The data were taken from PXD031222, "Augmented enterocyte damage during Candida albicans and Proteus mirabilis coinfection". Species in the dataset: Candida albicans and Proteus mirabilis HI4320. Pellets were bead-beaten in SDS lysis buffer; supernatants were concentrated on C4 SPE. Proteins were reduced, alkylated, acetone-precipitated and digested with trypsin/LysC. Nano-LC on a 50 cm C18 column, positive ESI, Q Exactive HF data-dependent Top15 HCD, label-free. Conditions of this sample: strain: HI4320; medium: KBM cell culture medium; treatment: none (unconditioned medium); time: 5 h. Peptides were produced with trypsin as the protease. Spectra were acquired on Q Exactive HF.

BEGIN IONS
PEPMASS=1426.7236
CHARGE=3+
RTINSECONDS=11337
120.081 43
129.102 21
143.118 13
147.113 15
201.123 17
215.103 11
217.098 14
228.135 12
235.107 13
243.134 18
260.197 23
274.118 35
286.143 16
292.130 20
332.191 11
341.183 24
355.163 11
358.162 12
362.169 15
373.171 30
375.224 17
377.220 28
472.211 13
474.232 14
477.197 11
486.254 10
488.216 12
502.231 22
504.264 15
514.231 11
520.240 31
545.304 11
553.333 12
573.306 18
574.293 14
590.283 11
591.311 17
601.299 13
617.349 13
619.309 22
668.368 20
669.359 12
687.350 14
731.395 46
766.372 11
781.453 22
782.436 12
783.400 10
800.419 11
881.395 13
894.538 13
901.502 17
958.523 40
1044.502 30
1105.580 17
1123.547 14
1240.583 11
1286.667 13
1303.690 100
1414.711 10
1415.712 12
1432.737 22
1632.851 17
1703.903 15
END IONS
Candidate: FSGIDVFDIEVNETDPDKLVDIIASLEPTFGGINLEDIK, confident, 99%
Precursor error: -0.7 ppm | Share of listed intensity explained: 74% | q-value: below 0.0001 | Source protein: NADP-dependent malic enzyme (maeB, B4EY66) | Residues: 101-139 | Species: Proteus mirabilis | Stretches of unproven order: F1-S2, I4-D5, I9-E10, V11-I23, S25-L26, P28-T29, G32-I33
Annotation:
ion	m/z
y12+	1303.690
y6+	731.395
Imm-F	120.081
y9+	958.523
b3-H2O+	274.118
b5+	520.240
internal SGID	373.171
internal PDK	341.183
y2+	260.197
b5-H2O+	502.231
b6+	619.309
y13+	1432.737
y1-H2O+	129.102
b3+	292.130
internal PTFGGI	573.306
internal IE	243.134
y3+	375.224
internal SL	201.123
y8+	901.502
y10+	1105.580
y15+	1632.851
a6+	591.311
internal GID	286.143
internal DVF	362.169
y16+	1703.903
y1+	147.113
y4+	504.264
b2-H2O+	217.098
b10+	1123.547
y12-NH3+	1286.667
b2+	235.107
b6-H2O+	601.299
y5+	617.349
b8+	881.395
internal IN	228.135
y13-NH3+	1415.712
internal PDKLV	553.333
internal DIE	358.162
internal DV	215.103
b7+	766.372
internal DVFD	477.197
y13-H2O+	1414.711
y4-H2O+	486.254